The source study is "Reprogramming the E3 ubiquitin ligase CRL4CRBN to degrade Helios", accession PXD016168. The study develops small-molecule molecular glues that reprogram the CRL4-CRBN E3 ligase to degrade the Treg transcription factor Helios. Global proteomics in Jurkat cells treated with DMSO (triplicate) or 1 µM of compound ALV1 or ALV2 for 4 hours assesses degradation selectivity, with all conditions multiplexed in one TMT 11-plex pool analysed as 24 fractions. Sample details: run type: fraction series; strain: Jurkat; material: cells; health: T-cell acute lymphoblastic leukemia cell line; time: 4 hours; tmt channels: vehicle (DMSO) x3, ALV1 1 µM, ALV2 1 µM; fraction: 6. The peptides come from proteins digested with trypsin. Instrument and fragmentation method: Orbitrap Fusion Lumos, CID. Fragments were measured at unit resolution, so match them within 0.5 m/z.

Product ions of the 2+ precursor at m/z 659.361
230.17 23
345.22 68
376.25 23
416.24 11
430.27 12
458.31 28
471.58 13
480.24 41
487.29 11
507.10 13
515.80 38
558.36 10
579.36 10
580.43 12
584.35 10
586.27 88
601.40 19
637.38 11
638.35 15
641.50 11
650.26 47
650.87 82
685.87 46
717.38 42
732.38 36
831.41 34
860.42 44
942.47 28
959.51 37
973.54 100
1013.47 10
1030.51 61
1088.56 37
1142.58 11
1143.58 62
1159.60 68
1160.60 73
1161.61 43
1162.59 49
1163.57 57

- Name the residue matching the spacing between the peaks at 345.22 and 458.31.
  Peak-to-peak difference 113.09; matches leucine or isoleucine (L/I), residue mass 113.08.

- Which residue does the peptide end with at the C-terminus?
  Arginine, symbol R.

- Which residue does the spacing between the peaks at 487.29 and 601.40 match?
  The gap amounts to 114.11; the matching residue is asparagine (N) at residue mass 114.04.

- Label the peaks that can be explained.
  345.22,b1
430.27,a2
458.31,b2
487.29,y4
558.36,a3
584.35,y5-NH3
586.27,b3
601.40,y5
650.26,p-H2O(2+)
717.38,b4
732.38,y6
831.41,b5
860.42,y7
942.47,b6-NH3
959.51,b6
973.54,y8
1013.47,b7-NH3
1030.51,b7
1143.58,b8

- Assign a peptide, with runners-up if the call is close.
  (tmt)-DLQMNQALR
Conf.: 99%